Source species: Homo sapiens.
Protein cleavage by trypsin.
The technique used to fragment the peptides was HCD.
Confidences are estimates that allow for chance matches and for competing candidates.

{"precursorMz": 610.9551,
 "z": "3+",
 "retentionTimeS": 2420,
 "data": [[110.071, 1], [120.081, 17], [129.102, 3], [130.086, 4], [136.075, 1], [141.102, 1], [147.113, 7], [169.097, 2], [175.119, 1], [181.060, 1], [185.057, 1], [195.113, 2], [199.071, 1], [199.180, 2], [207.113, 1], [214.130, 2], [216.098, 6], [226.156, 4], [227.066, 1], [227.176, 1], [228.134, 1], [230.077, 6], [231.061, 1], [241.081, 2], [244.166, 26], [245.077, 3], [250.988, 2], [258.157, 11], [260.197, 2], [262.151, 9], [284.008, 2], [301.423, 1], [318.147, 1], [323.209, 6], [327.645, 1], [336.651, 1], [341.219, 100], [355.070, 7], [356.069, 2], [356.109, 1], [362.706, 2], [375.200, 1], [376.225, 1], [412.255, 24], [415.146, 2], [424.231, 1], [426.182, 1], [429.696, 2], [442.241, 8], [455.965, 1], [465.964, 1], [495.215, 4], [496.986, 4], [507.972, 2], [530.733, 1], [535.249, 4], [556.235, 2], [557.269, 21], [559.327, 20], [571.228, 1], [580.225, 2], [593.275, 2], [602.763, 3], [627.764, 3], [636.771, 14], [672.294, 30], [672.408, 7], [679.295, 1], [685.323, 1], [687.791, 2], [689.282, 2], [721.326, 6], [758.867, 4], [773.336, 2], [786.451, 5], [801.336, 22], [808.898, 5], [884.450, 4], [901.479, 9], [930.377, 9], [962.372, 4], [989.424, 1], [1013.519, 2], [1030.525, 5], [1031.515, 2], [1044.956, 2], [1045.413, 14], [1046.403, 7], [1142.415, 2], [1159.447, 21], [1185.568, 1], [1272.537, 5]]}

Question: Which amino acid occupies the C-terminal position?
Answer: K (lysine).

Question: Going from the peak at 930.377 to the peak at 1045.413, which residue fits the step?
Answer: The spacing comes out at 115.036. That corresponds to aspartate (D), residue mass 115.027.

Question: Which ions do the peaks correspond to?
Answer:
  147.113 y1 +K
  244.166 y2 +P
  341.219 y3 +P
  412.255 y4 +A
  559.327 y5 +F
  672.408 y6 +L
  786.451 y7 +N
  901.479 y8 +D
  1030.525 y9 +E
  258.157 b2 +RT
  442.241 b4 +PS
  557.269 b5 +D
  672.294 b6 +D
  336.651 b6(2+)
  801.336 b7 +E
  930.377 b8 +E
  1045.413 b9 +D
  1159.447 b10 +N
  580.225 b10(2+)
  1272.537 b11 +L
  636.771 b11(2+)
  129.102 y1-H2O
  130.086 y1-NH3
  226.156 y2-H2O
  323.209 y3-H2O
  884.450 y8-NH3
  424.231 b4-H2O
  327.645 b6-H2O(2+)
  1142.415 b10-NH3
  571.228 b10-H2O(2+)
  627.764 b11-H2O(2+)
  141.102 AP-CO internal
  169.097 AP internal
  195.113 PP internal
  227.066 DE-H2O internal
  228.134 NL internal
  230.077 DN internal
  231.061 DD internal
  245.077 DE internal
  375.200 NLF internal
  415.146 PSDD internal
  120.081 imm. F

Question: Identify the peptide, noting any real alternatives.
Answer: RTPSDDEEDNLFAPPK, secure

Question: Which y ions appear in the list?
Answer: y1, y2, y3, y4, y5, y6, y7, y8 and y9.

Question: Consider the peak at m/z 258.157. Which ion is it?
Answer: The signal at m/z 258.157 corresponds to b2, namely the first 2 residues (RT), charge 1+.

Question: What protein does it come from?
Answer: WASH complex subunit 2A (WASHC2A, Q641Q2), residues 330 to 345 (shared; other genes: 1).